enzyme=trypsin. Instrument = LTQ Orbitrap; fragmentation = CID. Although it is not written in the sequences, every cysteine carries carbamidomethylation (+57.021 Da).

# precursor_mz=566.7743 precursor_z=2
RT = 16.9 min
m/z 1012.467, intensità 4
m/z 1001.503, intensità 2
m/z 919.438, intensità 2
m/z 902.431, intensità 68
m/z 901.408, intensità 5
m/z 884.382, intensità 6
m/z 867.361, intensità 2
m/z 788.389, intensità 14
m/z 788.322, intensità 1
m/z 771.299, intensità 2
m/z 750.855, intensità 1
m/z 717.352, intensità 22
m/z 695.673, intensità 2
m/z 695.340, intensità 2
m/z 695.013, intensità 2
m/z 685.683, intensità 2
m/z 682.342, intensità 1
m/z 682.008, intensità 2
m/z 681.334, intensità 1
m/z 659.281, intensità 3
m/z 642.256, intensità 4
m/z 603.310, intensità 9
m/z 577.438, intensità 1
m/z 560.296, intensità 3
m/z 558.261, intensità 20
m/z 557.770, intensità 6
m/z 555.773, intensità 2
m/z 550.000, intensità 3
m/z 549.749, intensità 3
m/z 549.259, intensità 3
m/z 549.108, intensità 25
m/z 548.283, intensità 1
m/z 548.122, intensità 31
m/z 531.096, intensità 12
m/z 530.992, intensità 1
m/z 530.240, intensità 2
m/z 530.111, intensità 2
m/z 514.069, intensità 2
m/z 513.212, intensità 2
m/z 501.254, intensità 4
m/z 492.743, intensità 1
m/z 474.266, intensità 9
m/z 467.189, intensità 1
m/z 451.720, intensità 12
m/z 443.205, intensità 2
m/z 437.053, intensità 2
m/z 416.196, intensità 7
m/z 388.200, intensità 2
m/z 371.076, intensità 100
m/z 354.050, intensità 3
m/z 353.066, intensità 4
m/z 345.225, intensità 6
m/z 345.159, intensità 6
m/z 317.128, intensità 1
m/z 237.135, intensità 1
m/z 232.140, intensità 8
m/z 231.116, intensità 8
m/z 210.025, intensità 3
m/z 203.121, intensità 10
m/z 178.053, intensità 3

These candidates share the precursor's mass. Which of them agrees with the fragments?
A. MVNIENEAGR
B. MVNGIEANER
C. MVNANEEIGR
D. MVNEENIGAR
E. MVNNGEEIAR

Result: C, MVNANEEIGR.

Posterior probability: 0.99
Interpreted peaks:
- a2, 203.121
- b2, 231.116
- y2, 232.140
- b3, 345.159
- y3, 345.225
- a4, 388.200
- b4, 416.196
- y8-NH3²⁺, 443.205
- y8²⁺, 451.720
- y4, 474.266
- y9-NH3²⁺, 492.743
- y9²⁺, 501.254
- b5-NH3, 513.212
- b5, 530.240
- precursor-H2O²⁺, 557.770
- precursor-NH3²⁺, 558.261
- y5, 603.310
- b6-NH3, 642.256
- b6, 659.281
- y6, 717.352
- b7-NH3, 771.299
- b7, 788.322
- y7, 788.389
- b8-NH3, 884.382
- b8, 901.408
- y8, 902.431
- y9, 1001.503